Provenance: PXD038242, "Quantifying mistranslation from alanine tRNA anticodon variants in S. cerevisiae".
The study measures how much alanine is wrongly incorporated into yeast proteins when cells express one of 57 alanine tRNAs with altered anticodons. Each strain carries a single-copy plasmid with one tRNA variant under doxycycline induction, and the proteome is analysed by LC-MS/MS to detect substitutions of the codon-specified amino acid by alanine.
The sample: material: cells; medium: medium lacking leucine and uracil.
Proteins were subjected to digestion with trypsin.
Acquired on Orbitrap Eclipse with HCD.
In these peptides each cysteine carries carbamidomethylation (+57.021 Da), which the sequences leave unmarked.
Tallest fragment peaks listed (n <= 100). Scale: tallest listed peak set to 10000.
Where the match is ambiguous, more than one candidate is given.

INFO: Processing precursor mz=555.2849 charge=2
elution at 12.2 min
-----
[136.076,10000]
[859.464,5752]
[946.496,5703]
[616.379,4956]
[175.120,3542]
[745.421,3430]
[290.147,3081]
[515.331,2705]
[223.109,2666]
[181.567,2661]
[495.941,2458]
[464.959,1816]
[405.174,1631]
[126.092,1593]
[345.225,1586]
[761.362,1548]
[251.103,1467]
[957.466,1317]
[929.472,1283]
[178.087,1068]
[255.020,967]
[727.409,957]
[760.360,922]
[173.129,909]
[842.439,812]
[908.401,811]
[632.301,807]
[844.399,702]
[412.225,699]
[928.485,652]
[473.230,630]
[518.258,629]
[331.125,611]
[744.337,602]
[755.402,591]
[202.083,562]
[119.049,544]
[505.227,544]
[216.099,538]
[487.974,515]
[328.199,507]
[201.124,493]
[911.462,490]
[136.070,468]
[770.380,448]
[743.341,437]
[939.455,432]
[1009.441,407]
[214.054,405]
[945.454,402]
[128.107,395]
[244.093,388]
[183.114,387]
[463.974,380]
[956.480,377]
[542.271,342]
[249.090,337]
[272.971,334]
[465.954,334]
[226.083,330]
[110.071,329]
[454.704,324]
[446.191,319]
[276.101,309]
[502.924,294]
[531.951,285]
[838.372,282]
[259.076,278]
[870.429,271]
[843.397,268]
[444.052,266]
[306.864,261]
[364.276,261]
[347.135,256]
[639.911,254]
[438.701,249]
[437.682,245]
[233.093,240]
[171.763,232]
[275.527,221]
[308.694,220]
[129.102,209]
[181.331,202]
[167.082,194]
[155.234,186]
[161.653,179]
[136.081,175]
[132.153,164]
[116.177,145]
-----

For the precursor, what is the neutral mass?
Mass (neutral) 1108.555 Da, computed as (m/z − 1.00728) × 2.

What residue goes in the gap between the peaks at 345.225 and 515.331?
The match is lysine (K) with acetylation: gap 170.106, residue mass 170.106.

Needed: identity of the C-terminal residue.
It is arginine (R).

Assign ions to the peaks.
y1 = 175.120 | y2 = 345.225 | y3 = 515.331 | y4 = 616.379 | y4++ = 308.694 | y5 = 745.421 | y6 = 859.464 | y7 = 946.496 | b2 = 251.103 | y2-NH3 = 328.199 | y5-H2O = 727.409 | y6-NH3 = 842.439 | y7-H2O = 928.485 | y7-NH3 = 929.472 | b2-H2O = 233.093 | b3-H2O = 347.135 | a2 = 223.109 | int. SN = 202.083 | int. NE-CO = 216.099 | int. NE-H2O = 226.083 | int. NE = 244.093 | int. SNE = 331.125 | imm(K(ac)-NH3) = 126.092 | imm(Y) = 136.076

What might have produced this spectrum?
YSNETK[Acetyl]K[Acetyl]R (probable, 90%)

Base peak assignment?
That's imm(Y) at m/z 136.076, in other words the immonium ion of tyrosine.

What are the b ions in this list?
b2.

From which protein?
Large ribosomal subunit protein uL1A (RPL1A, P0CX43), residues 19 to 26.

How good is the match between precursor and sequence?
Since the calculated m/z is 555.2829, the error works out to +3.6 ppm.